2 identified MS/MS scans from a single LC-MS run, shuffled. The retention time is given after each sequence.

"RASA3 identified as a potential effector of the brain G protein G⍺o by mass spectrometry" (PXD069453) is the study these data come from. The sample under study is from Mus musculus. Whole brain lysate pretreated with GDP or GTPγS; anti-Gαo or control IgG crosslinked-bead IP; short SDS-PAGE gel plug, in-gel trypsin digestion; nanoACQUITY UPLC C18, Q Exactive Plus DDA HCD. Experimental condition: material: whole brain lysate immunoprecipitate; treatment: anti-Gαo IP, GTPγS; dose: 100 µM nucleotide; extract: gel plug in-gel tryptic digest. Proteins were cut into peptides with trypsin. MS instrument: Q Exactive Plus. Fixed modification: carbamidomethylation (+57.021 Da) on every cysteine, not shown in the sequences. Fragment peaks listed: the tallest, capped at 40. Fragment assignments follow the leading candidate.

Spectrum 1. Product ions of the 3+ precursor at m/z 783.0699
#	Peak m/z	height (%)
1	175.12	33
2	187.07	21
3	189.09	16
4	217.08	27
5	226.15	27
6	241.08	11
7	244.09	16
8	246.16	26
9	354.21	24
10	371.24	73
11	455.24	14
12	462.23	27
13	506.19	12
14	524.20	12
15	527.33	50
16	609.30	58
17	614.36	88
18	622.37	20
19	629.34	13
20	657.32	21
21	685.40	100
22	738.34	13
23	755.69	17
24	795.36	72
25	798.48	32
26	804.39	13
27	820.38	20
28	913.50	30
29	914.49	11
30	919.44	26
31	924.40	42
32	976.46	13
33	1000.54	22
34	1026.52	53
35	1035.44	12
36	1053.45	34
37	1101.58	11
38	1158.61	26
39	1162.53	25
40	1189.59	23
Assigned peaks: y1+ (175.12); y3+ (371.24); y5+ (527.33); y6+ (614.36); y7+ (685.40); y8+ (798.48); y9+ (913.50); y10+ (1000.54); y11+ (1101.58); y12+ (1158.61); b2+ (217.08); b9+ (1026.52); b10+ (1189.59); y3-NH3+ (354.21); y17-H2O++ (914.49); a2+ (189.09); internal PK (226.15); internal PKPWI (622.37)
Sequence: SETSPKPWIYGTSN(+0.98)LASGVPVR
P(correct): 99%
Elution time: 119.9 minutes

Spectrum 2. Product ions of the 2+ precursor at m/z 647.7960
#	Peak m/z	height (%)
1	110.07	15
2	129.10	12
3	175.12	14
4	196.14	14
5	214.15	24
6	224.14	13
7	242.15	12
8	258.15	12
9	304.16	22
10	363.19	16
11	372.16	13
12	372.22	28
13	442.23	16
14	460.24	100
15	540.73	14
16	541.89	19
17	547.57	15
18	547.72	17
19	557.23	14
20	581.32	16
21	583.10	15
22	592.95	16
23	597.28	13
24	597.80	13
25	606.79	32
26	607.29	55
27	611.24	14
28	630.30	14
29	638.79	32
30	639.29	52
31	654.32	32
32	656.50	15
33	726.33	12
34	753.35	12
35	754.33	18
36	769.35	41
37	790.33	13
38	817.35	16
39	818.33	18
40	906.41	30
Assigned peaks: y3+ (363.19); y4+ (460.24); y6+ (654.32); y7+ (769.35); y8+ (906.41); b2+ (242.15); y1-H2O+ (129.10); y2-H2O+ (258.15); y4-H2O+ (442.23); b2-H2O+ (224.14); b3-NH3+ (372.16); b7-H2O+ (817.35); b7-NH3+ (818.33); a2+ (214.15); precursor-H2O++ (638.79); precursor-NH3++ (639.29); imm H (110.07)
Sequence: QLM(+15.99)HN(+0.98)GHPSEK
P(correct): 99%
Elution time: 17.2 minutes